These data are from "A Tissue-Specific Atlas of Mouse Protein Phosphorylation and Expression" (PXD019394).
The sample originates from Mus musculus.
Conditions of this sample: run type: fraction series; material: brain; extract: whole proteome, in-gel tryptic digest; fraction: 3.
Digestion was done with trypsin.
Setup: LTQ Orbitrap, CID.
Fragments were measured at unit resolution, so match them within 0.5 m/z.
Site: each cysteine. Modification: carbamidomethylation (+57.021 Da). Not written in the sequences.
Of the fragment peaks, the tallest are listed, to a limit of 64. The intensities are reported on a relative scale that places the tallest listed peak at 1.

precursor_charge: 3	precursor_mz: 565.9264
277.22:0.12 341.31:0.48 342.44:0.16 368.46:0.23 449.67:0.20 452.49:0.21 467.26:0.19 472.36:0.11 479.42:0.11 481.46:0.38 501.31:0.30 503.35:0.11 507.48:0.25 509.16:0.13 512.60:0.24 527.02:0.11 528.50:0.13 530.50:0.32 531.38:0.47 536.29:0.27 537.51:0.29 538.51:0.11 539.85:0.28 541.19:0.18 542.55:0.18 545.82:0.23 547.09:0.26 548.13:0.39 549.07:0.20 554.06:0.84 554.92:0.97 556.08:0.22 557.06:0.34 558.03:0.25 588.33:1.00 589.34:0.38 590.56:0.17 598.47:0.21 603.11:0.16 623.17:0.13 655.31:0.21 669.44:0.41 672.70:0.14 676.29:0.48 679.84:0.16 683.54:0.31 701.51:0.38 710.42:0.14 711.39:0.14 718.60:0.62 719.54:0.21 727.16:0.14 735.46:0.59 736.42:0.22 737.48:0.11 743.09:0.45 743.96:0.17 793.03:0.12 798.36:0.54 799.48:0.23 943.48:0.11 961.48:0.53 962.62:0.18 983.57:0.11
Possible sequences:
1. IYSTAFDYFSCPPK	almost certain
Monoisotopic mass: 1694.7650 Da
Share of listed intensity explained: 45%
Backbone bonds with an ion: 9 of 13
Source protein: Phosphatidylinositol 4-kinase alpha (Pi4ka, E9Q3L2)
Residues: 1381-1394
Protein's organism: Mus musculus
Measured neutral mass: 1694.757 Da
Peak annotations:
277.22:0.12 [b2] 341.31:0.48 [y3] 342.44:0.16 [unassigned] 368.46:0.23 [y6++] 449.67:0.20 [y7++] 452.49:0.21 [unassigned] 467.26:0.19 [unassigned] 472.36:0.11 [unassigned] 479.42:0.11 [unassigned] 481.46:0.38 [b8++] 501.31:0.30 [y4] 503.35:0.11 [unassigned] 507.48:0.25 [y8++] 509.16:0.13 [unassigned] 512.60:0.24 [unassigned] 527.02:0.11 [unassigned] 528.50:0.13 [unassigned] 530.50:0.32 [unassigned] 531.38:0.47 [unassigned] 536.29:0.27 [b5] 537.51:0.29 [unassigned] 538.51:0.11 [unassigned] 539.85:0.28 [unassigned] 541.19:0.18 [unassigned] 542.55:0.18 [unassigned] 545.82:0.23 [b9-H2O++] 547.09:0.26 [unassigned] 548.13:0.39 [unassigned] 549.07:0.20 [unassigned] 554.06:0.84 [unassigned] 554.92:0.97 [b9++] 556.08:0.22 [unassigned] 557.06:0.34 [unassigned] 558.03:0.25 [unassigned] 588.33:1.00 [y5] 589.34:0.38 [y5 13C] 590.56:0.17 [unassigned] 598.47:0.21 [b10++] 603.11:0.16 [unassigned] 623.17:0.13 [unassigned] 655.31:0.21 [unassigned] 669.44:0.41 [b11-H2O++] 672.70:0.14 [unassigned] 676.29:0.48 [unassigned] 679.84:0.16 [unassigned] 683.54:0.31 [unassigned] 701.51:0.38 [unassigned] 710.42:0.14 [y12++] 711.39:0.14 [unassigned] 718.60:0.62 [unassigned] 719.54:0.21 [unassigned] 727.16:0.14 [b12++] 735.46:0.59 [y6] 736.42:0.22 [y6 13C] 737.48:0.11 [unassigned] 743.09:0.45 [unassigned] 743.96:0.17 [unassigned] 793.03:0.12 [unassigned] 798.36:0.54 [b7] 799.48:0.23 [b7 13C] 943.48:0.11 [b8-H2O] 961.48:0.53 [b8] 962.62:0.18 [b8 13C] 983.57:0.11 [unassigned]